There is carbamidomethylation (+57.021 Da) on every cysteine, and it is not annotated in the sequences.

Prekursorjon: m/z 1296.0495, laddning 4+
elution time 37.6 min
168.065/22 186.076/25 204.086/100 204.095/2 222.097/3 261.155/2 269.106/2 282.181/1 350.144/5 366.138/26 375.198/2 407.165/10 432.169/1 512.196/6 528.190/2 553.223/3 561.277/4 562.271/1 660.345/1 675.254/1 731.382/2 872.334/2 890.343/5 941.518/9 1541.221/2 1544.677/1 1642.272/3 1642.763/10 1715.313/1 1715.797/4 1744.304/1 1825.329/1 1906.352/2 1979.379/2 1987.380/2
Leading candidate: no confident match

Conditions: Proteins were digested with trypsin. Fragmentation | HCD.